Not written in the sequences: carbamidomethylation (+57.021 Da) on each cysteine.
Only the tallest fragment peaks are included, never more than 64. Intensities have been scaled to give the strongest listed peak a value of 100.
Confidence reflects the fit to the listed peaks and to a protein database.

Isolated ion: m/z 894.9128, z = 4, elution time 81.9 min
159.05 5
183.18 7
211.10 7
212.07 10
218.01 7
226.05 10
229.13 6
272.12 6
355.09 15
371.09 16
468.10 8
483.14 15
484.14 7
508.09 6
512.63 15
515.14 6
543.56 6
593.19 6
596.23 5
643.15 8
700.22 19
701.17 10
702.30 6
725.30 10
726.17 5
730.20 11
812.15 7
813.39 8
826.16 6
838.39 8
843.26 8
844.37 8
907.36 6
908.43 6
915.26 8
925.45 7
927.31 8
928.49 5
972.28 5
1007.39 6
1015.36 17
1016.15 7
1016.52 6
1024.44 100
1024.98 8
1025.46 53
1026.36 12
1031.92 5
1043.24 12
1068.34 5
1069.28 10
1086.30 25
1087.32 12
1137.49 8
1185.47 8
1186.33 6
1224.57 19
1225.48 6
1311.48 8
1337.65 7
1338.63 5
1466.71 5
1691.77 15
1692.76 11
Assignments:
m/z 272.12: y2
m/z 483.14: y4
m/z 643.15: y5
m/z 700.22: y6
m/z 813.39: y7
m/z 927.31: y8
m/z 1024.44: y9
m/z 512.63: y9(2+)
m/z 1137.49: y10
m/z 1224.57: y11
m/z 1337.65: y12
m/z 1466.71: y13
m/z 1691.77: y15
m/z 1031.92: y18(2+)
m/z 730.20: b5
m/z 843.26: b6
m/z 1015.36: b8
m/z 508.09: b8(2+)
m/z 1086.30: b9
m/z 543.56: b9(2+)
m/z 1185.47: b10
m/z 593.19: b10(2+)
m/z 1007.39: y9-NH3
m/z 226.05: b3-H2O(2+)
m/z 826.16: b6-NH3
m/z 1068.34: b9-H2O
m/z 1069.28: b9-NH3
m/z 701.17: y6 iso1
m/z 928.49: y8 iso1
m/z 1087.32: b9 iso1
m/z 1186.33: b10 iso1
m/z 1338.63: y12 iso1
m/z 1692.76: y15 iso1
Sequence: (+43.01)-HQCTCIDGAVGCIPLCPQELSLPNLGCPNPR (very likely)
Modified residues: carbamylation on the N-terminus | Matched intensity: 59% | Cleavages seen: 18 of 30 | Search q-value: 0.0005 | Measured neutral mass: 3575.622 Da | Residues the ladder does not order: H1-C5, D7-G8, G11-I13, P14-C16, P17-Q18, P28-N29, P30-R31

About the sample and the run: Protein cleavage by trypsin. These are HCD spectra. Fragment m/z values are accurate only to about 0.5.